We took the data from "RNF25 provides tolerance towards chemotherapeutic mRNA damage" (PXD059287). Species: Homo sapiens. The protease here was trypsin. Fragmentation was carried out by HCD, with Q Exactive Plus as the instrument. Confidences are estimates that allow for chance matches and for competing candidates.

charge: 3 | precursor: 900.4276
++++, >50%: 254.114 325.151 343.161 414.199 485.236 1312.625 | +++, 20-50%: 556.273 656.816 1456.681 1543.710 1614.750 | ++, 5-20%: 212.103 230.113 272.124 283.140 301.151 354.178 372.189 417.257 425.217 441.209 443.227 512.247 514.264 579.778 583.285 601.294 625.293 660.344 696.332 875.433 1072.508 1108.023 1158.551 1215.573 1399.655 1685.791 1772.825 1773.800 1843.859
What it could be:
#1 (+42.01)-AASAAAASAAAASAASGSPGPGEGSAGGEK(+114.04)R (99%)
PTMs: acetylation on the N-terminus and a diglycine remnant of ubiquitin on K30; Theoretical neutral mass: 2698.2543 Da; Explained intensity: 90%; Backbone bonds with an ion: 18 of 30; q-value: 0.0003; Order not shown by the fragments: A1-S3, S8-A11, P21-E23, G24-A26, G27-E29, K30-R31
Assigned peaks: 417.257 y_2, 660.344 y_5, 875.433 y_8, 1158.551 y_11, 579.778 y_11++, 1215.573 y_12, 1312.625 y_13, 656.816 y_13++, 1399.655 y_14, 1456.681 y_15, 1543.710 y_16, 1614.750 y_17, 1685.791 y_18, 1772.825 y_19, 1843.859 y_20, 1072.508 y_24++, 1108.023 y_25++, 272.124 b_3, 343.161 b_4, 414.199 b_5, 485.236 b_6, 556.273 b_7, 254.114 b_3-H2O, 325.151 b_4-H2O, 625.293 b_8-H2O, 696.332 b_9-H2O, 212.103 int(GPG), 230.113 int(ASA), 301.151 int(ASAA), 354.178 int(EK(+114.04)-H2O), 372.189 int(EK(+114.04))